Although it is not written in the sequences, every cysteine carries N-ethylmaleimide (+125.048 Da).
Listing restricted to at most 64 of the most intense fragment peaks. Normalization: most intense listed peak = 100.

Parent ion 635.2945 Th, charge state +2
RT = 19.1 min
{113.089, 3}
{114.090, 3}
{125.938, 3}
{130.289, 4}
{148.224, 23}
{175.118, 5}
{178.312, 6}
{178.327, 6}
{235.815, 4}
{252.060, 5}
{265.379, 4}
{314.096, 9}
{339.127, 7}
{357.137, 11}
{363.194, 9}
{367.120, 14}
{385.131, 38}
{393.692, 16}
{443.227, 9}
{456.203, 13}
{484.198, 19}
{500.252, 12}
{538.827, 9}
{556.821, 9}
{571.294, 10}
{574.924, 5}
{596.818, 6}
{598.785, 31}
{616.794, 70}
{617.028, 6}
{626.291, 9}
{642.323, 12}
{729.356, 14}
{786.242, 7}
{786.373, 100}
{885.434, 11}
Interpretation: [Gln->pyro-Glu]-QDSAVGSAAHSTR (99%)
Mods: cyclisation to pyroglutamate on the N-terminus | Explained intensity: 59% | Backbone bonds with an ion: 9 of 12 | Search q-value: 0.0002 | Protein's organism: Rhodotorula toruloides | Neutral mass: 1268.574 Da | Order not fixed by the main ion series: Q1-S3, S11-T12
Marked peaks:
175.118 → y1
363.194 → y3
500.252 → y4
571.294 → y5
642.323 → y6
729.356 → y7
786.373 → y8
393.692 → y8 2+
885.434 → y9
443.227 → y9 2+
314.096 → b3
385.131 → b4
484.198 → b5
367.120 → b4-H2O
357.137 → a4
456.203 → a5
626.291 → p-H2O 2+

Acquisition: The study covers Yarrowia lipolytica and Rhodotorula toruloides. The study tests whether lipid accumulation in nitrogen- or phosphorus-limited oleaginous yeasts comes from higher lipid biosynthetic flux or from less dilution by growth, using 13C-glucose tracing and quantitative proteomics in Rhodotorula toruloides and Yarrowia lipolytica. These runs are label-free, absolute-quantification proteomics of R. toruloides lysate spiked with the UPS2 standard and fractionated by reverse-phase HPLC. Sample details: strain: IFO0880; material: cells; method: label-free data-dependent acquisition, Orbitrap Fusion Lumos. Digestion of the proteins employed trypsin. Frag. method: HCD.